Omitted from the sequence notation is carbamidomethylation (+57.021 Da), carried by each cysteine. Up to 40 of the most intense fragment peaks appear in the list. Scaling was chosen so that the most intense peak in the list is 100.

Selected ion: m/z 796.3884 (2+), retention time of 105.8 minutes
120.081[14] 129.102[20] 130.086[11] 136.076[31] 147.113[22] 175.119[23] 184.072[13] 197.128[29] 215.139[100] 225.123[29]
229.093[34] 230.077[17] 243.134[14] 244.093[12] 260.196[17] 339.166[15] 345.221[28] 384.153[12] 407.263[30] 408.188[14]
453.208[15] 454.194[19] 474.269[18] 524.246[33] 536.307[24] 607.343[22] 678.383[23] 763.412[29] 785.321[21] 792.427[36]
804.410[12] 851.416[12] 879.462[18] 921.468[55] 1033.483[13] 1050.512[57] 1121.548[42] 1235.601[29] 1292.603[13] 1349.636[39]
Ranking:
* EIGGNAEENAAEFLK - 99%
Formula: C68H106N18O26
Precursor mass error: +6.1 ppm
Explained intensity: 73%
From protein: Succinate--CoA ligase [ADP/GDP-forming] subunit alpha, mitochondrial (SUCLG1, P53597)
Residues: 257-271
Species: Homo sapiens
Peak identities:
  215.139 a2
  1050.512 y9
  921.468 y8
  1121.548 y10
  1349.636 y13
  792.427 y7
  229.093 GGN internal
  524.246 b6-H2O
  407.263 y3
  1235.601 y11
  225.123 b2-H2O
  536.307 y4
  678.383 y6
  607.343 y5
  147.113 y1
  129.102 y1-H2O
  454.194 b5-NH3
  260.196 y2
  453.208 b5-H2O
  339.166 b4-H2O
  120.081 Imm-F
  243.134 b2
  1292.603 y12
  1033.483 y9-NH3
  244.093 EN internal
  130.086 y1-NH3

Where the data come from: The sample comes from Homo sapiens. Fragment ions were generated by HCD.